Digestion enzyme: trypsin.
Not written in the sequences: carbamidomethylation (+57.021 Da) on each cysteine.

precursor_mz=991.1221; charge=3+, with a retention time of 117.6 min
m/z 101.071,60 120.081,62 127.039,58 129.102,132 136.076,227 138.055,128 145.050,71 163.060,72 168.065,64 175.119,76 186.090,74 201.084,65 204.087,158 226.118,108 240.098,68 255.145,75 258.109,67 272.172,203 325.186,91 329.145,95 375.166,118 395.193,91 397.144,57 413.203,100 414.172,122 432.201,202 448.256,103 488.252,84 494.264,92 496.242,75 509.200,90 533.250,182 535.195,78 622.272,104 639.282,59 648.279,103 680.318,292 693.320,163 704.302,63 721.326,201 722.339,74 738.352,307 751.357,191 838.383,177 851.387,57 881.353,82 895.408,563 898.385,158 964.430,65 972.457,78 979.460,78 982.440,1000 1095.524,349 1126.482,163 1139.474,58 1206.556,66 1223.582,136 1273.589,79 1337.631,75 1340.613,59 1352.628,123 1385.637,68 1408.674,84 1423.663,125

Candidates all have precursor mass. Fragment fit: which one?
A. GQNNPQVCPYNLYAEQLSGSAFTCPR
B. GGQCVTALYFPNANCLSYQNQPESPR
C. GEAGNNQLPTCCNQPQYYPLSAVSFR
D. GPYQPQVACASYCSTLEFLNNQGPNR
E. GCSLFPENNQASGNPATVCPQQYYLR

A (GQNNPQVCPYNLYAEQLSGSAFTCPR). Number of matched b and y ions: 19 for A, 3 for B, 3 for C, 1 for D and 1 for E.

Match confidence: very high
Ions assigned: 175.119 (y1 +R), 272.172 (y2 +P), 432.201 (y3 +C), 533.250 (y4 +T), 680.318 (y5 +F), 751.357 (y6 +A), 838.383 (y7 +S), 895.408 (y8 +G), 982.440 (y9 +S), 1095.524 (y10 +L), 1223.582 (y11 +Q), 1352.628 (y12 +E), 1423.663 (y13 +A), 186.090 (b2 +GQ), 414.172 (b4 +NN), 639.282 (b6 +PQ), 738.352 (b7 +V), 898.385 (b8 +C), 1385.637 (b12), 255.145 (y2-NH3), 964.430 (y9-H2O), 1206.556 (y11-NH3), 397.144 (b4-NH3), 721.326 (b7-NH3), 881.353 (b8-NH3), 226.118 (internal PQ), 240.098 (internal EQ-H2O), 258.109 (internal EQ), 325.186 (internal PQV), 329.145 (internal AEQ), 375.166 (internal PYN), 488.252 (internal PYNL), 535.195 (internal CPYN), 101.071 (Q immonium), 120.081 (F immonium), 136.076 (Y immonium)